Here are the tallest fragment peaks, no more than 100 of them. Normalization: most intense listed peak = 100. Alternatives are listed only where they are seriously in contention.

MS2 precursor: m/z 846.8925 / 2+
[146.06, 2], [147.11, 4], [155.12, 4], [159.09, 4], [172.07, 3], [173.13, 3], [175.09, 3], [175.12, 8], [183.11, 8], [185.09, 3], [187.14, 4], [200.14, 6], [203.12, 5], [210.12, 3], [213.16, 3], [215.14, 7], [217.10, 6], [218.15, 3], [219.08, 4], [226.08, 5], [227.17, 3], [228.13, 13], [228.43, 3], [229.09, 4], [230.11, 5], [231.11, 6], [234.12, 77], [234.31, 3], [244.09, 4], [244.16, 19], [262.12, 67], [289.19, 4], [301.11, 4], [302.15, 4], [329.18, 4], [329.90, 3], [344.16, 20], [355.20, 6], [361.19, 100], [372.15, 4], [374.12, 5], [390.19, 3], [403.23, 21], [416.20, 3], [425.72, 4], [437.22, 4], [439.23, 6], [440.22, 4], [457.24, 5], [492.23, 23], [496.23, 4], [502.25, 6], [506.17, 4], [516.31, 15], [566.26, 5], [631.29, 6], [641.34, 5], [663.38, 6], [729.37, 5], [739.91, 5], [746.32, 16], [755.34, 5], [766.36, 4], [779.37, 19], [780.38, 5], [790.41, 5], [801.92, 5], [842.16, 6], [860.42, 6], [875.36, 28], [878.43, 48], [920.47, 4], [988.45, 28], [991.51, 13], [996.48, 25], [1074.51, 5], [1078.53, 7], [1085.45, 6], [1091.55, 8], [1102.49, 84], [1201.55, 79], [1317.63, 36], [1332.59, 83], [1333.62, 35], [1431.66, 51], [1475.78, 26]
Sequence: NFVMVNLEDEEEPK
Match confidence: 99%
Modifications: none | Chemical formula: C73H113N17O27S | Monoisotopic mass: 1691.7713 Da | Error: -0.5 ppm | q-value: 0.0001 | Protein: Thioredoxin domain-containing protein 12 (TXNDC12, O95881) | Protein positions: 88-101 | Protein's organism: Homo sapiens | Residues the ladder does not order: N1-F2
Matched peaks:
m/z 147.11: y1
m/z 244.16: y2
m/z 502.25: y4
m/z 631.29: y5
m/z 746.32: y6
m/z 875.36: y7
m/z 988.45: y8
m/z 1102.49: y9
m/z 1201.55: y10
m/z 1332.59: y11
m/z 1431.66: y12
m/z 262.12: b2
m/z 361.19: b3
m/z 492.23: b4
m/z 355.20: y3-H2O
m/z 1085.45: y9-NH3
m/z 344.16: b3-NH3
m/z 234.12: a2
m/z 200.14: NL-CO internal
m/z 203.12: VM-CO internal
m/z 228.13: NL internal
m/z 231.11: VM internal
m/z 374.12: EDE internal

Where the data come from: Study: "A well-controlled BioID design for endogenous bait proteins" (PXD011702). Species of origin: Homo sapiens. The sample: strain: HCT116; material: cells; treatment: doxorubicin and biotin; dose: doxorubicin 1 µM; biotin 50 µM; time: 24 h; medium: McCoy's 5A with dialyzed FBS; extract: streptavidin enrichment of biotinylated proteins. The digestion used trypsin. For these measurements the instrument was Q Exactive. Note that fragments of known charge are reported as if singly charged.